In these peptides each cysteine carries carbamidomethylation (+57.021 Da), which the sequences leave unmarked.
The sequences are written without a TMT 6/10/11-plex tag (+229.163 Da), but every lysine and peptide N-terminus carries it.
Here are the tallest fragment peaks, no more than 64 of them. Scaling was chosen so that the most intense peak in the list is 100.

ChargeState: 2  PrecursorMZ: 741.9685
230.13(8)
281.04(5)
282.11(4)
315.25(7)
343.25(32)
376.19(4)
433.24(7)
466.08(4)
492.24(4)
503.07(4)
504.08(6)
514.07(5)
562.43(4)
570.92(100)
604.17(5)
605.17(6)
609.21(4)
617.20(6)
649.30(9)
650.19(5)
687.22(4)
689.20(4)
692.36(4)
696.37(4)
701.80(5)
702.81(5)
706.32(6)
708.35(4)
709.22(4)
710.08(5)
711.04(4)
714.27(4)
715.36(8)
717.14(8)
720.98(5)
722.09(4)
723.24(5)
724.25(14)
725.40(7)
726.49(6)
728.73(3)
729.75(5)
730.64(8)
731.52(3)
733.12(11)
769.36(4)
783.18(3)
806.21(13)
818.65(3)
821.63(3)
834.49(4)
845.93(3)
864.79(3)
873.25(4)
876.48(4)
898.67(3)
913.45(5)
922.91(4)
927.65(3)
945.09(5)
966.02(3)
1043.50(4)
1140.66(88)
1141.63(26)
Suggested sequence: IPPALISEGK
ID confidence: secure
PTMs: only the fixed ones
Formula: C63[13C]8H121N13[15N]2O18
Calculated mass: 1481.9223 Da
Precursor error: +0.1 ppm
Share of listed intensity explained: 54%
Bond coverage: 6 of 9
Taxon: Homo sapiens
Stretches of unproven order: P3-I6
Fragment ions:
230.13(8) = ?
281.04(5) = ?
282.11(4) = ?
315.25(7) = a1
343.25(32) = b1
376.19(4) = y1
433.24(7) = y2
466.08(4) = ?
492.24(4) = ?
503.07(4) = ?
504.08(6) = ?
514.07(5) = ?
562.43(4) = y3
570.92(100) = y9++
604.17(5) = ?
605.17(6) = ?
609.21(4) = ?
617.20(6) = ?
649.30(9) = y4
650.19(5) = y4 M+1
687.22(4) = ?
689.20(4) = ?
692.36(4) = ?
696.37(4) = ?
701.80(5) = ?
702.81(5) = ?
706.32(6) = ?
708.35(4) = ?
709.22(4) = ?
710.08(5) = ?
711.04(4) = ?
714.27(4) = ?
715.36(8) = ?
717.14(8) = ?
720.98(5) = ?
722.09(4) = ?
723.24(5) = ?
724.25(14) = ?
725.40(7) = ?
726.49(6) = ?
728.73(3) = ?
729.75(5) = ?
730.64(8) = ?
731.52(3) = ?
733.12(11) = precursor-H2O++
769.36(4) = ?
783.18(3) = ?
806.21(13) = ?
818.65(3) = ?
821.63(3) = ?
834.49(4) = b6
845.93(3) = ?
864.79(3) = ?
873.25(4) = ?
876.48(4) = ?
898.67(3) = ?
913.45(5) = ?
922.91(4) = ?
927.65(3) = ?
945.09(5) = ?
966.02(3) = ?
1043.50(4) = y8
1140.66(88) = y9
1141.63(26) = y9 M+1

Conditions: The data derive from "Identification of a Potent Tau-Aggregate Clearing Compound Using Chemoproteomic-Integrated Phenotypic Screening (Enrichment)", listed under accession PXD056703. The sample derives from Homo sapiens. Experimental condition: strain: SH-SY5Y; material: cell lysate; extract: streptavidin enrichment of probe-labelled proteins. Digestion protease: trypsin. Mass spectrometer: Orbitrap Fusion Lumos. Fragmentation method: CID. Expect fragment mass errors of up to 0.5 m/z.